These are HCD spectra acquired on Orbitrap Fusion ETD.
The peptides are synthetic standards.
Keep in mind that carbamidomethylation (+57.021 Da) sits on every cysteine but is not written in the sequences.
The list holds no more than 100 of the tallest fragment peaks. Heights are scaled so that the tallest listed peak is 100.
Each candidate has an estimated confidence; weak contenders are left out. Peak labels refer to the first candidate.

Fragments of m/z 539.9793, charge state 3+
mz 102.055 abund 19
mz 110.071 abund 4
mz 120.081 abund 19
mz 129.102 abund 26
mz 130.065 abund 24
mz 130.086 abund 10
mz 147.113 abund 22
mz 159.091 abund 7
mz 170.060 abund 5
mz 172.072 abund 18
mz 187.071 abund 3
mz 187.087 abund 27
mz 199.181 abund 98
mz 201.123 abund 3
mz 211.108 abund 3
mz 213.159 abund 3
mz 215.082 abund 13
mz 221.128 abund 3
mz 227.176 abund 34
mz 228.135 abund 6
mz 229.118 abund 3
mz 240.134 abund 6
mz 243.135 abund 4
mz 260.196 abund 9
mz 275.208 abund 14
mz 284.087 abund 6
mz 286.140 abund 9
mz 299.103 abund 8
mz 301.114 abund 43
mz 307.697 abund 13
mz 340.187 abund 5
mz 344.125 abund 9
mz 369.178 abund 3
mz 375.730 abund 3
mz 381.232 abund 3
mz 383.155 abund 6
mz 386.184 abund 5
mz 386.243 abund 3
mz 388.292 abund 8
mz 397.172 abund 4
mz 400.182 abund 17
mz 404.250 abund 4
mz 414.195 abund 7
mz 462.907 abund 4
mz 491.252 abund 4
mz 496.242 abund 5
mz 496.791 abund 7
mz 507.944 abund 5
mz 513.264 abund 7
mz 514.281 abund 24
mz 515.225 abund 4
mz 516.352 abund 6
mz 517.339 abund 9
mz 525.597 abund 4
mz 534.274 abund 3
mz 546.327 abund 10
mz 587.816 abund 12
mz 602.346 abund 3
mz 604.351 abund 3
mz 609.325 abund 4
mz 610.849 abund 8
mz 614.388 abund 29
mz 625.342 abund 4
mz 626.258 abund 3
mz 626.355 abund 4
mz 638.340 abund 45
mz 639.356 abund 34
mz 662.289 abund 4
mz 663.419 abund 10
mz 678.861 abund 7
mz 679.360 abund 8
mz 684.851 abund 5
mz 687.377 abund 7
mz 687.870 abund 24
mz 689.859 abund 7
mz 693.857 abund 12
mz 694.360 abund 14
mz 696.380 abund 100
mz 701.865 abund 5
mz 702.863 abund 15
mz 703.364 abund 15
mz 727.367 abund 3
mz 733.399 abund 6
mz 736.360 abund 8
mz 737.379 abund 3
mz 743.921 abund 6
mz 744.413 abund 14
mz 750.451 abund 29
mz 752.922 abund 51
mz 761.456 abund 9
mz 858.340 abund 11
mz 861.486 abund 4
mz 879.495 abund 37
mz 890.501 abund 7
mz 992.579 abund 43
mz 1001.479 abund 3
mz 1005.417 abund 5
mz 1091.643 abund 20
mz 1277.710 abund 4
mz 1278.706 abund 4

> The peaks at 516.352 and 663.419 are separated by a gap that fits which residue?
Here the gap is 147.067, a match for phenylalanine (F) with its residue mass of 147.068.

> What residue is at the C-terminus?
Lysine, K.

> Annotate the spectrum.
y1 147.113, y2 260.196, y3 388.292, y4 516.352, y5 663.419, y6 750.451, y6 2+ 375.730, y7 879.495, y8 992.579, y8 2+ 496.791, y9 1091.643, y9 2+ 546.327, y10 2+ 610.849, y11 1277.710, y11 2+ 639.356, y12 2+ 696.380, y13 2+ 752.922, b2 227.176, b6 626.355, y1-H2O 129.102, y1-NH3 130.086, y7-H2O 861.486, y12-H2O 2+ 687.377, y12-NH3 2+ 687.870, y13-H2O 2+ 743.921, y13-NH3 2+ 744.413, b6-NH3 609.325, a2 199.181, int(NG) 172.072, int(GE) 187.071, int(EV-CO) 201.123, int(EV-H2O) 211.108, int(VL) 213.159, int(LN) 228.135, int(EV) 229.118, int(LE) 243.135, int(GEV) 286.140, int(NGE) 301.114, int(NGEV) 400.182, int(LNGE) 414.195, Imm-E 102.055, Imm-F 120.081, y11 isotope 1278.706

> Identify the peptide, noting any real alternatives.
ILNGEVLESFQKLK
P(correct): 99%